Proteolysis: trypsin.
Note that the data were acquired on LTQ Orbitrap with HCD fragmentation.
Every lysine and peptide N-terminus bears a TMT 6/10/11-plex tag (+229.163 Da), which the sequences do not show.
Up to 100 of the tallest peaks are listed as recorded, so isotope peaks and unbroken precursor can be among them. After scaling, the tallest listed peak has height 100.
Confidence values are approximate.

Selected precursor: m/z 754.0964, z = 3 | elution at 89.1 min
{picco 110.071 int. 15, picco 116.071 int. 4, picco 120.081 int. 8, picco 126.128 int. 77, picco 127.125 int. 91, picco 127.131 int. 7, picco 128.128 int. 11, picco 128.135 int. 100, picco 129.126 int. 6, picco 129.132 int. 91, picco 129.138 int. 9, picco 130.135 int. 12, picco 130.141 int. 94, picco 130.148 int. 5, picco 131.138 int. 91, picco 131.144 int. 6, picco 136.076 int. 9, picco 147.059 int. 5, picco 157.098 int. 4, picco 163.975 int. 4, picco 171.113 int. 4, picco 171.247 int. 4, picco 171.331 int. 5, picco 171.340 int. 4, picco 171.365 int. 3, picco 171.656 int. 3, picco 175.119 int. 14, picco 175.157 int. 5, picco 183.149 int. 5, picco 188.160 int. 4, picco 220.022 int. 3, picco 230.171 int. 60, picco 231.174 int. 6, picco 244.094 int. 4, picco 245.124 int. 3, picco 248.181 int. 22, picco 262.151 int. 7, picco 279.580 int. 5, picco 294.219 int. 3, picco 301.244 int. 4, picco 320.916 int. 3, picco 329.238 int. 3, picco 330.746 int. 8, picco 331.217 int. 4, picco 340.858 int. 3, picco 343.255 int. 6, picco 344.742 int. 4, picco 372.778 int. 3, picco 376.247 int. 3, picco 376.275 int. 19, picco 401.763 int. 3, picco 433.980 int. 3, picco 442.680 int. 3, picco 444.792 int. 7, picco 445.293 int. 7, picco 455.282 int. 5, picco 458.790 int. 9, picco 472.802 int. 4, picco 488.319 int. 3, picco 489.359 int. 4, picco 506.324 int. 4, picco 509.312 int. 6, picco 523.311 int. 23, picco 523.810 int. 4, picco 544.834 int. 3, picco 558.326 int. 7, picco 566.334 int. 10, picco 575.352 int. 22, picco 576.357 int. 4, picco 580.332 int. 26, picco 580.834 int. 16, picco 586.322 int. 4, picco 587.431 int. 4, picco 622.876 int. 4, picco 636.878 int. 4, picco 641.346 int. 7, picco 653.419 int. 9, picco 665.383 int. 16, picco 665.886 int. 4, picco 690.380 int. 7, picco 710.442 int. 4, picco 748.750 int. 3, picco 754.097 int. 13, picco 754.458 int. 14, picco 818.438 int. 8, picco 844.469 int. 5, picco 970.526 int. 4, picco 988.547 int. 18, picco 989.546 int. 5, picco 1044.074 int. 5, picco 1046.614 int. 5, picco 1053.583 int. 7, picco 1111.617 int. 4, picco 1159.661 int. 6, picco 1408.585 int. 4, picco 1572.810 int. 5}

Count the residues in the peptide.
16 residues.

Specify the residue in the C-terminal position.
R, arginine.

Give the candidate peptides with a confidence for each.
KTPMENIGLQDSLLSR
How sure: 99%

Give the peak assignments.
175.119 [y1+], 262.151 [y2+], 488.319 [y4+], 575.352 [y5+], 690.380 [y6+], 818.438 [y7+], 988.547 [y9+], 1572.810 [y14+], 587.431 [b1+], 294.219 [b1++], 344.742 [b2++], 458.790 [b4++], 523.311 [b5++], 1159.661 [b6+], 580.332 [b6++], 636.878 [b7++], 665.383 [b8++], 245.124 [y2-NH3+], 558.326 [y5-NH3+], 970.526 [y9-H2O+], 754.097 [p+++], 230.171 [intact tag], 126.128 [tag reporter], 127.125 [tag reporter], 127.131 [tag reporter], 128.128 [tag reporter], 128.135 [tag reporter], 129.126 [tag reporter], 129.132 [tag reporter], 129.138 [tag reporter], 130.135 [tag reporter], 130.141 [tag reporter], 130.148 [tag reporter], 131.138 [tag reporter], 131.144 [tag reporter], 231.174 [intact tag iso1], 523.810 [b5++ iso1], 576.357 [y5+ iso1], 580.834 [b6++ iso1], 665.886 [b8++ iso1], 989.546 [y9+ iso1]

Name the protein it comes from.
DNA replication licensing factor MCM3 (MCM3, P25205), residues 463 to 478.

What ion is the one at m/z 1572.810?
For m/z 1572.810, the assignment is y14+: the last 14 residues (PMENIGLQDSLLSR), charge 1+.

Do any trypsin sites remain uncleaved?
1 (after K1).